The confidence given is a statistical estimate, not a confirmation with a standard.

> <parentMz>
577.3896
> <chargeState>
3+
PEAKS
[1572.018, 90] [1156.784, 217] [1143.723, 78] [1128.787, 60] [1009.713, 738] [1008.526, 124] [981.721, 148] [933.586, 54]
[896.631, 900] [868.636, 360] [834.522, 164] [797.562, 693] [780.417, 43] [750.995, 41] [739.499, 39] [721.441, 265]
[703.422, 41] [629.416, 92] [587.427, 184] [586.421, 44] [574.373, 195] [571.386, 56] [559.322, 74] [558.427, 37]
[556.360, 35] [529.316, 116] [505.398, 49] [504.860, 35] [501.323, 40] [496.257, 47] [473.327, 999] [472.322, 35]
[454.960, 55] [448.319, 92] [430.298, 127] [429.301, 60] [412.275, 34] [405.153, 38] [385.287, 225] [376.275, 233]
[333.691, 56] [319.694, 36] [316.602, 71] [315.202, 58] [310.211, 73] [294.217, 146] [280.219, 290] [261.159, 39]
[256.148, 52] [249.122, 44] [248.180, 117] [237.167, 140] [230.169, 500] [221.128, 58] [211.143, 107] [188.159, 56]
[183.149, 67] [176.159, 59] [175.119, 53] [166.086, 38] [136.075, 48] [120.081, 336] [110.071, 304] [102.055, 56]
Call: (tmt)-K(tmt)PLVIFTPK(tmt) (confident, 99%)
Mods: a TMT 6/10/11-plex tag on the N-terminus, a TMT 6/10/11-plex tag on K1 and a TMT 6/10/11-plex tag on K9 | Elemental formula: C76[13C]12H147N14[15N]3O17 | Calculated monoisotopic mass: 1729.1474 Da | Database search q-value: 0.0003 | Protein: 2-oxoglutarate dehydrogenase complex component E1 (NEMVEDRAFT_v1g189628, A7SGK7) | Species: Nematostella vectensis | Neutral mass: 1729.147 Da | Residues whose order the peaks leave open: P2-L3
Annotated peaks: 120.081 = immonium F, 183.149 = int PL-28, 211.143 = int PL, 221.128 = int FT-28, 230.169 = intact tag, 237.167 = y2^2+, 249.122 = int FT, 261.159 = int IF, 294.217 = b1^2+, 310.211 = int PLV, 376.275 = y1, 473.327 = y2, 556.360 = y3-18, 571.386 = p-18^3+, 574.373 = y3, 587.427 = b1, 629.416 = b7^2+, 721.441 = y4, 797.562 = b3, 834.522 = y5, 868.636 = a4, 896.631 = b4, 933.586 = y6, 981.721 = a5, 1009.713 = b5, 1128.787 = a6, 1143.723 = y8, 1156.784 = b6

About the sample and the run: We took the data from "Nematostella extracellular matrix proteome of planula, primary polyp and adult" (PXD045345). The biological material was derived from Nematostella vectensis. Recorded for this sample: material: decellularized mesoglea (extracellular matrix). Digestion enzyme: trypsin. Instrument of acquisition: Q Exactive.